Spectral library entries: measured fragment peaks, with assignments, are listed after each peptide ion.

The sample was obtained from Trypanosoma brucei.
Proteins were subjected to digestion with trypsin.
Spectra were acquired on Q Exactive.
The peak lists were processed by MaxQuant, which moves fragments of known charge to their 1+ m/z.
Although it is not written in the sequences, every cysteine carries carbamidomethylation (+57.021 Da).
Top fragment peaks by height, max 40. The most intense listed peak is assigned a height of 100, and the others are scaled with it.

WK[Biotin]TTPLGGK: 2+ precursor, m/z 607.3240
1213.64 ... 100 prec, 1196.62 ... 23, 1178.61 ... 13, 1168.62 ... 9, 1027.56 ... 31 y8, 1002.50 ... 11, 931.47 ... 6, 847.48 ... 11
836.46 ... 7, 832.40 ... 21, 765.43 ... 11, 743.36 ... 7 b4, 731.40 ... 7, 676.37 ... 9, 673.39 ... 63 y7, 646.32 ... 27
642.31 ... 8 b3, 598.32 ... 6 prec-H2O++, 586.33 ... 14, 572.34 ... 17 y6, 541.26 ... 22 b2, 471.29 ... 52 y5, 383.18 ... 15, 355.18 ... 7
310.16 ... 75, 284.20 ... 12, 261.16 ... 40 y3, 213.16 ... 13, 204.13 ... 15 y2, 185.17 ... 14, 175.12 ... 12, 170.06 ... 13
159.09 ... 31 imm(W), 147.11 ... 17 y1, 136.08 ... 21, 130.09 ... 8 y1-NH3, 129.10 ... 31 y1-H2O, 120.08 ... 19, 112.08 ... 10, 110.07 ... 9
Probability correct: 90%